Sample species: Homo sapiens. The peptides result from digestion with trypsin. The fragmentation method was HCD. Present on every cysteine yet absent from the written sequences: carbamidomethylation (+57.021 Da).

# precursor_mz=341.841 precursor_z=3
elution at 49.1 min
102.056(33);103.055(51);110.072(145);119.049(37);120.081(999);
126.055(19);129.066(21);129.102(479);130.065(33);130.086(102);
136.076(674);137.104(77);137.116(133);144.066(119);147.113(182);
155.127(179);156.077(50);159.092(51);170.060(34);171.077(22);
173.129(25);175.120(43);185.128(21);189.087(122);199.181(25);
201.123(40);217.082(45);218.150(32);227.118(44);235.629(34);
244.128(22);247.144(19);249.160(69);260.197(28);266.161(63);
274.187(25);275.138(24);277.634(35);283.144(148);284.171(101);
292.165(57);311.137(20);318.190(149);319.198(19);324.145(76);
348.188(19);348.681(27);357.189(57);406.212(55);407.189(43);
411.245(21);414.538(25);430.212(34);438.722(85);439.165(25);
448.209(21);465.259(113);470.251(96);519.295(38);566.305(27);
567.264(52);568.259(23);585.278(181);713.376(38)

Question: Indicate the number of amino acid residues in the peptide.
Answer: It has 7 residues.

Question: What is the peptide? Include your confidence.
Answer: FYKDWHK [99%]

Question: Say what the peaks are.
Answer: 147.113 (y1) | 284.171 (y2) | 470.251 (y3) | 235.629 (y3++) | 585.278 (y4) | 713.376 (y5) | 357.189 (y5++) | 438.722 (y6++) | 311.137 (b2) | 277.634 (b4++) | 129.102 (y1-H2O) | 130.086 (y1-NH3) | 266.161 (y2-H2O) | 227.118 (y3-NH3++) | 567.264 (y4-H2O) | 348.188 (y5-H2O++) | 348.681 (y5-NH3++) | 430.212 (y6-NH3++) | 283.144 (a2) | 244.128 (int KD) | 292.165 (int YK) | 324.145 (int WH) | 407.189 (int YKD) | 110.072 (immonium H) | 120.081 (immonium F) | 136.076 (immonium Y) | 159.092 (immonium W)

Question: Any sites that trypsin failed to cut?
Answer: Missed sites: 1, after K3.

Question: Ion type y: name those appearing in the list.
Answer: y1, y2, y3, y4, y5 and y6.

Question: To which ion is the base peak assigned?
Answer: The identity of the m/z 120.081 peak is immonium F: the immonium ion of phenylalanine.